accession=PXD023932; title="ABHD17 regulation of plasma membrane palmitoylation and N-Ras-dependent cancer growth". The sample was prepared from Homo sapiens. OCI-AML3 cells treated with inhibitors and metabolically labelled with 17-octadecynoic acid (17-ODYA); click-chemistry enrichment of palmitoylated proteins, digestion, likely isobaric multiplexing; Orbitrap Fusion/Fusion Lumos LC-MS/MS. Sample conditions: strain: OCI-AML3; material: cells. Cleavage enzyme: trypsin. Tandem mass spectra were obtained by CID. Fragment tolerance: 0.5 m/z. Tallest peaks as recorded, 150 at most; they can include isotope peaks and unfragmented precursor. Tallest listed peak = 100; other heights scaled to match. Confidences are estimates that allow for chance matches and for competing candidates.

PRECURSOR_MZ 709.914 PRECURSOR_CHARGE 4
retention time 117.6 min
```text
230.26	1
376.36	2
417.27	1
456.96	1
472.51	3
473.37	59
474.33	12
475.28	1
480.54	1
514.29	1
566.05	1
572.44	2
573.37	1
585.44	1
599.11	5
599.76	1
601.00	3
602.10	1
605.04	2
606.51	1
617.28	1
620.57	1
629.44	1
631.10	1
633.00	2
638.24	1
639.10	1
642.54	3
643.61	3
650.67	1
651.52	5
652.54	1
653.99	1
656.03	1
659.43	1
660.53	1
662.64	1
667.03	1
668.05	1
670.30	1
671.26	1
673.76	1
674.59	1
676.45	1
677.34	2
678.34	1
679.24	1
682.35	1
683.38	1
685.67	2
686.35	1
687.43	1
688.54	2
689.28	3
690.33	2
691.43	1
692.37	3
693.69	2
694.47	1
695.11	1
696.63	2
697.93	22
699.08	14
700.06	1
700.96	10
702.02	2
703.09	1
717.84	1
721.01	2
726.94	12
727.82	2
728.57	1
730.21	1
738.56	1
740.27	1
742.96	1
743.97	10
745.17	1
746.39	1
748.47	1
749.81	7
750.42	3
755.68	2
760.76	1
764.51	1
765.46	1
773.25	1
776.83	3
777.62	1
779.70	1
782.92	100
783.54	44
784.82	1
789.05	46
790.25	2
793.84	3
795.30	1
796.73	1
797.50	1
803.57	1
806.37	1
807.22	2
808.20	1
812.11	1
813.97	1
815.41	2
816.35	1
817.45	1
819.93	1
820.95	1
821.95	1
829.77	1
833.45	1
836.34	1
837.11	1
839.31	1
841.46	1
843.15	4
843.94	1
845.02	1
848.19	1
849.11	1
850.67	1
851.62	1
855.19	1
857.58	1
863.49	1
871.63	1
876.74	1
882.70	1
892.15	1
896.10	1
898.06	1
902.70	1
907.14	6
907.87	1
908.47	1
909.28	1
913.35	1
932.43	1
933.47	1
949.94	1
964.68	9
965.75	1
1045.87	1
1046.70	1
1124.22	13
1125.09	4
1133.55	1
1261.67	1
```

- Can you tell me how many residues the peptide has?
  It has 20 residues.

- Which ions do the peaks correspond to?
  473.37 is y(2), 474.33 is y(2) 13C, 572.44 is y(3), 573.37 is y(3) 13C, 601.00 is b(7)++, 651.52 is b(8)++, 907.14 is b(13)++, 964.68 is b(14)++, 1124.22 is b(17)-H2O++

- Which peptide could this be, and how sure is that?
  (tmt)-K(tmt)LSGDQITLPTTVDYSSVPK(tmt), 0.99

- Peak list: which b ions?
  b7, b8, b13 and b14.

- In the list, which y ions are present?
  y2 and y3.

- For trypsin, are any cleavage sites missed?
  Number missed: 1, directly after K1.

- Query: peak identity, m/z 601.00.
  The m/z 601.00 peak is b(7)++, meaning the first 7 residues (KLSGDQI), charge 2+.